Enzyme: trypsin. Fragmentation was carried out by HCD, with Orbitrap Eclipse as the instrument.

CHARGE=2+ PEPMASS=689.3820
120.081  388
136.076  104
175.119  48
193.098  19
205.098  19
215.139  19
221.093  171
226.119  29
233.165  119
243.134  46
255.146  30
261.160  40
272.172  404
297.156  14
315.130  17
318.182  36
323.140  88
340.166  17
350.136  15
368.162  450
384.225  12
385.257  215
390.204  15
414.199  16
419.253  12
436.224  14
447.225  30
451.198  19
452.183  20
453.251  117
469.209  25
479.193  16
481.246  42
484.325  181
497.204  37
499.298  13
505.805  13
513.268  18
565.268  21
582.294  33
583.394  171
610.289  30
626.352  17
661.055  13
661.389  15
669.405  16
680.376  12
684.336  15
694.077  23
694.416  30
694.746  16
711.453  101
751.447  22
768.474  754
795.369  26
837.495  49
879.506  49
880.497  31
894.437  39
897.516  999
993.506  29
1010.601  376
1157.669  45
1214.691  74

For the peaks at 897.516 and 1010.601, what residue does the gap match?
Subtraction gives 113.085, which matches the residue mass of leucine or isoleucine (L/I) (113.084).

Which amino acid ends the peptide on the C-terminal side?
Arginine, written R.

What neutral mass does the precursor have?
1376.749 Da, obtained as 2 × (m/z − 1.00728).

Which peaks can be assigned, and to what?
175.119 is y(1); 272.172 is y(2); 385.257 is y(3); 484.325 is y(4); 583.394 is y(5); 711.453 is y(6); 768.474 is y(7); 897.516 is y(8); 1010.601 is y(9); 505.805 is y(9)^2; 1157.669 is y(10); 1214.691 is y(11); 221.093 is b(2); 368.162 is b(3); 481.246 is b(4); 610.289 is b(5); 795.369 is b(7); 894.437 is b(8); 993.506 is b(9); 255.146 is y(2)-NH3; 751.447 is y(7)-NH3; 879.506 is y(8)-H2O; 880.497 is y(8)-NH3; 193.098 is a(2); 340.166 is a(3); 453.251 is a(4); 582.294 is a(5); 680.376 is precursor-H2O^2; 205.098 is GF internal; 215.139 is IE-CO internal; 233.165 is FI-CO internal; 243.134 is IE internal; 261.160 is FI internal; 315.130 is EGQ internal; 318.182 is GFI internal; 384.225 is GQVV internal; 390.204 is FIE internal; 414.199 is EGQV internal; 447.225 is GFIE internal; 120.081 is Imm-F; 136.076 is Imm-Y

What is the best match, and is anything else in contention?
YGFIEGQVVIPR - 99%

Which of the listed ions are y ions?
y1, y2, y3, y4, y5, y6, y7, y8, y9, y10 and y11.

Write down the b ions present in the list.
b2, b3, b4, b5, b7, b8 and b9.